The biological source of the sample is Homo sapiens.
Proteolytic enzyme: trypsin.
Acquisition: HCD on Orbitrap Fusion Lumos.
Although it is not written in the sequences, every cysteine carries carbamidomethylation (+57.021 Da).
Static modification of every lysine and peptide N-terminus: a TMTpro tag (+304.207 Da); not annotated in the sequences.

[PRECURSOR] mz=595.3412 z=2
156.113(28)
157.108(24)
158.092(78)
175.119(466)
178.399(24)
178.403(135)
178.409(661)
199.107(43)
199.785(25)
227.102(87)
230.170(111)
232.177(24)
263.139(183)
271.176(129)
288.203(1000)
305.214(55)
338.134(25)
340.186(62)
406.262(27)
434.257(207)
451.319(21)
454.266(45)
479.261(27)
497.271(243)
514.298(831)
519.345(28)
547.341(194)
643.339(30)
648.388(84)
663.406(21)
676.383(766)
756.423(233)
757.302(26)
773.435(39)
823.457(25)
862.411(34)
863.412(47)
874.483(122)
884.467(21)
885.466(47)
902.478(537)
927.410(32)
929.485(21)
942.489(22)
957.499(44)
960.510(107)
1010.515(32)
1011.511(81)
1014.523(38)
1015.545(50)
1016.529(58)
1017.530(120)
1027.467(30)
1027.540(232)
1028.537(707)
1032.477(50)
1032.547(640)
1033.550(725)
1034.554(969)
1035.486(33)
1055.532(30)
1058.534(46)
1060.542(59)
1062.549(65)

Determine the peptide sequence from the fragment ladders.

The precursor sits at m/z 595.3412 with charge 2+, so the neutral mass is 1188.668 Da.

The y series goes from the C-terminus, and its starting value is water plus a proton (19.018):
y1 175.119: +156.101 = R
y2 288.203: +113.084 = L/I
y4 514.298: +226.095 = a gap that fits E + P (order open)
y5 643.339: +129.041 = E
y6 756.423: +113.084 = L/I
From the final y ion to the whole peptide (MH+): 433.25 = E with the terminal +304.21

The b-ion series, read from the N-terminus, with a start of 1.007 (one proton):
b1 434.257: +433.250 = E with the terminal +304.21
b2 547.341: +113.084 = L/I
b3 676.383: +129.042 = E
b4 773.435: +97.052 = P
b5 902.478: +129.043 = E
Final b -> MH+ less water: 269.19 = a gap that fits L/I + R (order open)

Answer: the peptide is ELEPELR, with calculated mass 1188.667 Da. The ladders do not distinguish L from I.

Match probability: 99%
Peak annotations: 157.108 (y(1)-H2O), 158.092 (y(1)-NH3), 175.119 (y(1)), 199.107 (internal EP-CO), 227.102 (internal EP), 271.176 (y(2)-NH3), 288.203 (y(2)), 305.214 (tag ion), 340.186 (internal LEP), 406.262 (a(1)), 434.257 (b(1)), 497.271 (y(4)-NH3), 514.298 (y(4)), 519.345 (a(2)), 547.341 (b(2)), 643.339 (y(5)), 648.388 (a(3)), 676.383 (b(3)), 756.423 (y(6)), 773.435 (b(4)), 874.483 (a(5)), 884.467 (b(5)-H2O), 902.478 (b(5))